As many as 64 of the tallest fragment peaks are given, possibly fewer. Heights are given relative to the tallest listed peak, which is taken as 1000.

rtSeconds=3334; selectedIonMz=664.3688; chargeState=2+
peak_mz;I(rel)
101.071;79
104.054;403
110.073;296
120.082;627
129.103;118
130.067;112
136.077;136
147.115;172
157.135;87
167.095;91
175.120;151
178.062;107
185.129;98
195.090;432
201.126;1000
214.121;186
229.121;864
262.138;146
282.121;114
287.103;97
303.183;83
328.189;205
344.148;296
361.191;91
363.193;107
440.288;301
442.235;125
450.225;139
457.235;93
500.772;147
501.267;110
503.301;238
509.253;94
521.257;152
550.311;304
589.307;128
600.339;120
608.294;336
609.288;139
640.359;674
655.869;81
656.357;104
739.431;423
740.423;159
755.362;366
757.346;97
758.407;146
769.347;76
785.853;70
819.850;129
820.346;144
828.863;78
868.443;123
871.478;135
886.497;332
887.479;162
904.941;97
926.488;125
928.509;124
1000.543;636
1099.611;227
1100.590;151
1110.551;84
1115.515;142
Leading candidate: DIVNFVHTNLR
Chance of being right: 0.99
Mods: none
Formula: C59H94N18O17
Error: +14.0 ppm
Share of listed intensity explained: 51%
Source protein: Large ribosomal subunit protein uL4 (RPL4, P36578)
Organism: Homo sapiens
Observed mass: 1326.723 Da
Annotated peaks: 175.120 -> y1, 503.301 -> y4, 640.359 -> y5, 739.431 -> y6, 886.497 -> y7, 1000.543 -> y8, 500.772 -> y8²⁺, 1099.611 -> y9, 550.311 -> y9²⁺, 229.121 -> b2, 328.189 -> b3, 442.235 -> b4, 589.307 -> b5, 926.488 -> b8, 201.126 -> a2, 214.121 -> VN internal, 361.191 -> VNF internal, 110.073 -> imm. H, 120.082 -> imm. F

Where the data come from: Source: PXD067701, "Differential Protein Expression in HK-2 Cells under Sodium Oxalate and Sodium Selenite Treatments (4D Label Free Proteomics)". The sample was sourced from Homo sapiens. The sample: strain: HK-2; material: cells. The digesting enzyme was trypsin. Mass spectrometer: Q Exactive. Fragmentation method: HCD.